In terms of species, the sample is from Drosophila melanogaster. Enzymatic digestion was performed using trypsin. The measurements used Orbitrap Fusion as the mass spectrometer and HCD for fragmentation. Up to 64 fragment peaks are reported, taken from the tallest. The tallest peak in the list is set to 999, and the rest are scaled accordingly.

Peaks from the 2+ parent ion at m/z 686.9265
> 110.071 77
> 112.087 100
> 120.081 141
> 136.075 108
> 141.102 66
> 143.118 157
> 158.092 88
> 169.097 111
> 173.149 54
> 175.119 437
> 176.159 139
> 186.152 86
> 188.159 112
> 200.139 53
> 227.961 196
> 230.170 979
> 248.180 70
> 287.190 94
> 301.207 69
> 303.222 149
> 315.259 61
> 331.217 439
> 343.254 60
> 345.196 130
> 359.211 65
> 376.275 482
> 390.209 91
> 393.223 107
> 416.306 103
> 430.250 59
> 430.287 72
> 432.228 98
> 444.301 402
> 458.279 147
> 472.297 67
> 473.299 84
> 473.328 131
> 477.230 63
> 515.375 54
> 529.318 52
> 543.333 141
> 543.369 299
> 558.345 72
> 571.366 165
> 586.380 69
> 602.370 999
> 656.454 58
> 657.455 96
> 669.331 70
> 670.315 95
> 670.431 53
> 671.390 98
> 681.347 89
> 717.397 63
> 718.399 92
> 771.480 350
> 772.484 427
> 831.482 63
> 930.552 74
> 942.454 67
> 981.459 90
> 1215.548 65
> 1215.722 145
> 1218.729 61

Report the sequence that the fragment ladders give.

A neutral mass of 1371.838 Da follows from the precursor at m/z 686.9265 with charge 2+.

Start at 19.018 (water plus a proton) and follow the y series from the C-terminus:
y1 376.275: +357.257 = K(+229.16)
y3 602.370: +226.095 = maybe E + P; order not shown
y4 717.397: +115.027 = D
From the final y ion to the full peptide (MH+): 655.45 = a gap, left open

Reading from the N-terminal end, the b series starts at a proton (1.007):
b1 331.217: +330.210 = T with the terminal +229.16
b2 444.301: +113.084 = L/I
b3 543.369: +99.068 = V
b4 656.454: +113.085 = L/I
b5 771.480: +115.026 = D
What is left from the last b ion to MH+ less water: 583.36 = a gap, left open

The steps fix [TMT6plex]-TLVLD[226.095 Da]K[TMT6plex], where a mass stands for residues that they leave open. L is written for L/I.

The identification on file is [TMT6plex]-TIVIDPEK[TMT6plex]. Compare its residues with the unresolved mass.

- PE: calculated 226.095, observed 226.095
Whole peptide: calculated 1371.838 Da, measured 1371.838.

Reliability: firm
Peak identities: 230.170 (tag ion); 303.222 (a1); 331.217 (b1); 376.275 (y1); 416.306 (a2); 444.301 (b2); 515.375 (a3); 543.369 (b3); 602.370 (y3); 656.454 (b4); 717.397 (y4); 771.480 (b5)